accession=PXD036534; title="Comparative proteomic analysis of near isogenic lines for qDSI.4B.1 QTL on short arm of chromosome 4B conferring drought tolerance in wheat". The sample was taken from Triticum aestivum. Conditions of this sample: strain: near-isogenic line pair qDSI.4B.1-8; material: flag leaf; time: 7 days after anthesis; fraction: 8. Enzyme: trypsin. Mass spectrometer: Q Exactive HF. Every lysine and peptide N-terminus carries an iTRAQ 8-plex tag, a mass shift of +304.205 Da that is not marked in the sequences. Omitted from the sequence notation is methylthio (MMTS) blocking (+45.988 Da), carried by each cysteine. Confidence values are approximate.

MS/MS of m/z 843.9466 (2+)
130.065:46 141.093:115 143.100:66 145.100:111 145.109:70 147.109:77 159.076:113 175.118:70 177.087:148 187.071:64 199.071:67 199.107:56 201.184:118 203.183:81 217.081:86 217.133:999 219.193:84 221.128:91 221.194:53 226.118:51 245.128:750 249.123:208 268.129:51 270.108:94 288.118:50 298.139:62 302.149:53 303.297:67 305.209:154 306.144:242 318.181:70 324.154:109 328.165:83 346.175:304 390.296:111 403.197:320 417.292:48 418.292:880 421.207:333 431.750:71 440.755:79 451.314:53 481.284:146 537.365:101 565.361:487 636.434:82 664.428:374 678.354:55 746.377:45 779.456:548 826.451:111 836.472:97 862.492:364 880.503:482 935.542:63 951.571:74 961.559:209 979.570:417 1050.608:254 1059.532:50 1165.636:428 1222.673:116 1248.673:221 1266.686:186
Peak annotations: y2-H2O at 159.076 | y2 at 177.087 | internal-AD at 187.071 | internal-DT-H2O at 199.071 | internal-TP at 199.107 | internal-DT at 217.081 | internal-PF-CO at 217.133 | internal-FT-CO at 221.128 | internal-PF at 245.128 | internal-FT at 249.123 | internal-ADT-H2O at 270.108 | internal-ADT at 288.118 | cleaved tag at 305.209 | y3-H2O at 306.144 | y3 at 324.154 | internal-TPF-H2O at 328.165 | internal-TPF at 346.175 | a1 at 390.296 | y4-H2O at 403.197 | b1 at 418.292 | y4 at 421.207 | a2 at 537.365 | b2 at 565.361 | a3 at 636.434 | b3 at 664.428 | b4 at 779.456 | b5-H2O at 862.492 | b5 at 880.503 | a6 at 951.571 | b6-H2O at 961.559 | b6 at 979.570 | b7 at 1050.608 | b8 at 1165.636 | b9-H2O at 1248.673 | b9 at 1266.686
Ranked matches:
  IFVDTVADTPFTG: firm
Molecular formula: C71[13C]7H119N16[15N]O24; Monoisotopic mass: 1685.8819 Da; Precursor mass error: -1.9 ppm; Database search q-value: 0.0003; From protein: Subtilisin-chymotrypsin inhibitor-2A (A0A3B5XTU1); Location: 66-78; Organism: Triticum aestivum; Measured neutral mass: 1685.879 Da; Order not shown by the fragments: T12-G13